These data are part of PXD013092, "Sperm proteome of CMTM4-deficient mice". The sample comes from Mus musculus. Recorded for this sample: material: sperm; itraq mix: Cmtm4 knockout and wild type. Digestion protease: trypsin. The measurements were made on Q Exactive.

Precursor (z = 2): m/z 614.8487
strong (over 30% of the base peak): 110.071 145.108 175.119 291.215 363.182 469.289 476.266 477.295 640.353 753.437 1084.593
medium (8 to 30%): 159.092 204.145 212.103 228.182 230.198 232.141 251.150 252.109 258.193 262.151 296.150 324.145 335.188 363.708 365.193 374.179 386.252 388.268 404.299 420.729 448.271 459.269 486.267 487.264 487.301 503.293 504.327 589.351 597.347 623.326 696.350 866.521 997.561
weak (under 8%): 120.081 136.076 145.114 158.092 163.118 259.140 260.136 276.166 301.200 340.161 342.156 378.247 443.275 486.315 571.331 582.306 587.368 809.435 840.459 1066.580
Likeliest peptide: (itraq4)-SMILHNITR - 0.99
Modifications: an iTRAQ 4-plex tag on the N-terminus
Molecular formula: C50[13C]3H93N16[15N]O14S
Error: -4.2 ppm
Share of listed intensity explained: 43%
Cleavages seen: 8 of 8
Protein: Armadillo repeat-containing protein 12 (Armc12, Q80X86)
Protein positions: 87-95
Taxon: Mus musculus
Measured neutral mass: 1227.683 Da
Order taken from the database: none
Assigned peaks: y1 = 175.119 | y2 = 276.166 | y4 = 503.293 | y5 = 640.353 | y6 = 753.437 | y7 = 866.521 | y8 = 997.561 | b1 = 232.141 | b2 = 363.182 | b3 = 476.266 | b4 = 589.351 | b5^2 = 363.708 | b6 = 840.459 | b6^2 = 420.729 | y1-NH3 = 158.092 | y2-NH3 = 259.140 | y4-NH3 = 486.267 | y5-NH3 = 623.326 | a1 = 204.145 | a2 = 335.188 | a3 = 448.271 | int(LHN) = 365.193 | immonium H = 110.071 | whole tag = 145.108